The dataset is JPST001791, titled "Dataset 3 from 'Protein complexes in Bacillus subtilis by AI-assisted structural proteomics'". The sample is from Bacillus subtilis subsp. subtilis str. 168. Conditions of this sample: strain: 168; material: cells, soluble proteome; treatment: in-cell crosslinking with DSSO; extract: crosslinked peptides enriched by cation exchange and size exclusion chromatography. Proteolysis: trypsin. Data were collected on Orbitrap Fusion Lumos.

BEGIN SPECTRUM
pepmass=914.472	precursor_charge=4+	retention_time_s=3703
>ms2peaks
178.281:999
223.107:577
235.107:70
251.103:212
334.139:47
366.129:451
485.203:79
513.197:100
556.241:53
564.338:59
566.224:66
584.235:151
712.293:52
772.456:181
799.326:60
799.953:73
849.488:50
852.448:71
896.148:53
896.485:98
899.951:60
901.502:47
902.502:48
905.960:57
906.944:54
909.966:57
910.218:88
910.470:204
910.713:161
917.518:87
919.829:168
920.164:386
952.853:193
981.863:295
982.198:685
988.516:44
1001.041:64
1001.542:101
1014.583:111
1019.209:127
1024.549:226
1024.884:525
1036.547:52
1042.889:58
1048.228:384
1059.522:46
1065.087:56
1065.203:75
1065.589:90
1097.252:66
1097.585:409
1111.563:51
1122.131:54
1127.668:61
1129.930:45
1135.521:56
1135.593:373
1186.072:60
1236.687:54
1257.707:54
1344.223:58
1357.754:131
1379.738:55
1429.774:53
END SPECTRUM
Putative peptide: SYDFAQSVATDEVLKSDTVGAITEILEPVKETAK, probability 0.99
Modified residues: none | Molecular formula: C161H260N38O58 | Monoisotopic mass: 3653.8564 Da | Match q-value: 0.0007 | Protein match: Uncharacterized protein YjlC (yjlC, O34633) | Location: 52-85 | Precursor neutral mass: 3653.859 Da
Peak assignments: 223.107 a2, 251.103 b2, 334.139 DFA internal, 366.129 b3, 485.203 a4, 513.197 b4, 556.241 a5, 564.338 y10++, 566.224 b5-H2O, 584.235 b5, 712.293 b6, 772.456 y7, 799.326 b7, 799.953 y15++, 849.488 y16++, 896.148 y25+++, 896.485 y25+++ isotope, 901.502 y8, 902.502 y8 isotope, 909.966 prec-H2O++++, 910.218 prec-NH3++++, 910.470 prec-NH3++++ isotope, 910.713 prec-NH3++++ 2nd isotope, 919.829 y26+++, 920.164 y26+++ isotope, 952.853 y27+++, 981.863 y28+++, 982.198 y28+++ isotope, 1001.041 y19++, 1001.542 y19++ isotope, 1014.583 y9, 1024.549 y29+++, 1024.884 y29+++ isotope, 1048.228 y30+++, 1065.087 y20++, 1065.589 y20++ isotope, 1097.252 y31+++, 1127.668 y10, 1135.593 y32+++, 1357.754 y12